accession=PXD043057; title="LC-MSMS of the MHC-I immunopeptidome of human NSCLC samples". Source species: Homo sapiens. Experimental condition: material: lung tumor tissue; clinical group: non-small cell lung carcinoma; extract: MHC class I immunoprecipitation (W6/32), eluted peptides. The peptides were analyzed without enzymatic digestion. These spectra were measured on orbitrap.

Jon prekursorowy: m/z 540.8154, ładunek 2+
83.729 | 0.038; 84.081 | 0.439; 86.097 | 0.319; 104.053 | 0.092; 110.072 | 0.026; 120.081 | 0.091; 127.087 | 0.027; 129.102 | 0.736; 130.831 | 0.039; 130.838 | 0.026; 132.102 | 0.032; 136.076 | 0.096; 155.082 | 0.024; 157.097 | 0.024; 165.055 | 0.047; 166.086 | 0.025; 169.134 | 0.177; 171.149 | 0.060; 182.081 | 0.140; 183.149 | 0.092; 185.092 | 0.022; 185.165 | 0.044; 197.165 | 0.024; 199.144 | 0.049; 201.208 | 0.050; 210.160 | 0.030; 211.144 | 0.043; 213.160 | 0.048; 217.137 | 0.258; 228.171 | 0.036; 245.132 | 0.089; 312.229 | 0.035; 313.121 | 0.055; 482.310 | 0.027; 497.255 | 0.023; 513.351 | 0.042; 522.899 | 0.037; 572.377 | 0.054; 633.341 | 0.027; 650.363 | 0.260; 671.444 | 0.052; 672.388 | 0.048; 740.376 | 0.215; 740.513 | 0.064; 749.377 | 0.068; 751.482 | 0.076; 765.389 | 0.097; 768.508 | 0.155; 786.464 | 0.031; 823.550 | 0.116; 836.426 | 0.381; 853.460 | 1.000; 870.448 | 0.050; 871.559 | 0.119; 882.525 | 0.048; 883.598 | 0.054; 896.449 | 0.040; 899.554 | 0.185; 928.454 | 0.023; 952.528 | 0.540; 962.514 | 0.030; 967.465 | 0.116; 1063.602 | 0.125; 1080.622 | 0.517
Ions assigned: 853.460 y7 | 952.528 y8 | 1080.622 prec | 84.081 immonium K-NH3 | 836.426 y7-NH3 | 86.097 immonium L/I | 217.137 int. LM-CO | 740.376 y6 | 899.554 b8 | 768.508 b7 | 182.081 y1 | 871.559 a8 | 136.076 immonium Y | 104.053 immonium M | 245.132 int. LM | 751.482 b7-NH3 | 740.513 a7 | 313.121 y2 | 882.525 b8-NH3 | 213.160 int. VL | 185.165 int. VL-CO | 211.144 b2-NH3 | 228.171 b2 | 210.160 b2-H2O
Sequences that fit:
1. KVLSRALMY - confident, 99%
Modified residues: none
Molecular formula: C49H85N13O12S
Theoretical neutral mass: 1079.6161 Da
Bond coverage: 5 of 8
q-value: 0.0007
Observed mass: 1079.616 Da
Order not shown by the fragments: S4-L7